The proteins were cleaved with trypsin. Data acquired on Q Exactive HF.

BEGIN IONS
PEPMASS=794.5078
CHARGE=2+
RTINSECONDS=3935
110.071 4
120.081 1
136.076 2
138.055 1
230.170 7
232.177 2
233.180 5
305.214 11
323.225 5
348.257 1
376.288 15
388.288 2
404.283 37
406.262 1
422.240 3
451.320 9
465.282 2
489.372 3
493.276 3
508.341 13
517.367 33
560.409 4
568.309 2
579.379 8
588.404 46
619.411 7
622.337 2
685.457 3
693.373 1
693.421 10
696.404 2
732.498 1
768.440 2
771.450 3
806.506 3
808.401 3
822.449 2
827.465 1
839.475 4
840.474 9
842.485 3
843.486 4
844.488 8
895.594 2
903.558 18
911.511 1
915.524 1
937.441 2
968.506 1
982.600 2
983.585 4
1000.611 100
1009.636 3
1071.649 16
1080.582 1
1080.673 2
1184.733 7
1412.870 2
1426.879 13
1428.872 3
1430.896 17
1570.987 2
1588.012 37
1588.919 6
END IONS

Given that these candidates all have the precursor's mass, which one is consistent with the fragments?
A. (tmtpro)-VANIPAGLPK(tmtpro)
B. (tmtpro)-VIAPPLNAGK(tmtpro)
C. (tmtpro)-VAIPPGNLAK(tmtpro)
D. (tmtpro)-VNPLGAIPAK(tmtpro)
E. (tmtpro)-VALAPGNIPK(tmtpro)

B, (tmtpro)-VIAPPLNAGK(tmtpro).

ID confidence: 0.99
Matched peaks: 305.214 tag ion; 376.288 a1; 404.283 b1; 422.240 internal PPLN; 451.320 y1; 489.372 a2; 493.276 internal PPLNA; 508.341 y2; 517.367 b2; 560.409 a3; 579.379 y3; 588.404 b3; 685.457 b4; 693.421 y4; 806.506 y5; 895.594 b6; 903.558 y6; 983.585 y7-NH3; 1000.611 y7; 1009.636 b7; 1071.649 y8; 1080.673 b8; 1184.733 y9; 1588.012 p